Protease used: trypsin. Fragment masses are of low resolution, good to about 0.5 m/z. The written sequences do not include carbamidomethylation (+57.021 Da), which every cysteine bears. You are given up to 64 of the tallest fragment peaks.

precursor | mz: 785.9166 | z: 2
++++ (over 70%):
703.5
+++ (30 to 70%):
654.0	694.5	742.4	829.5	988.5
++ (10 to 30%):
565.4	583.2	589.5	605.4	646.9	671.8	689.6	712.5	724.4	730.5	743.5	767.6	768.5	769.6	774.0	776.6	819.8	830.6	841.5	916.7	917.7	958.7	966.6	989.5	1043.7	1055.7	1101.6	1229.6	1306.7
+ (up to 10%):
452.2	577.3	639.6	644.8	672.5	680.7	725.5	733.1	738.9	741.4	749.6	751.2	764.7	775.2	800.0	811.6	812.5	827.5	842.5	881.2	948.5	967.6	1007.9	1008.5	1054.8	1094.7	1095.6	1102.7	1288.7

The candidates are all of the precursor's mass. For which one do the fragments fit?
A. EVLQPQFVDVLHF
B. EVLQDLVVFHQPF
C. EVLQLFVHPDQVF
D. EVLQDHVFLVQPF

C, namely EVLQLFVHPDQVF.

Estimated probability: 0.99
Fragment ions:
452.2	b4-H2O+
565.4	b5-H2O+
583.2	b5+
605.4	y5+
654.0	b11++
694.5	b12-H2O++
703.5	b12++
712.5	b6-H2O+ or y12-H2O++
724.4	y6-H2O+
730.5	b6+
742.4	y6+
743.5	y6+ isotope
811.6	b7-H2O+
812.5	b7-NH3+
829.5	b7+
830.6	b7+ isotope
841.5	y7+
842.5	y7+ isotope
948.5	b8-H2O+
966.6	b8+
967.6	b8+ isotope
988.5	y8+
989.5	y8+ isotope
1101.6	y9+
1102.7	y9+ isotope
1229.6	y10+
1288.7	b11-H2O+
1306.7	b11+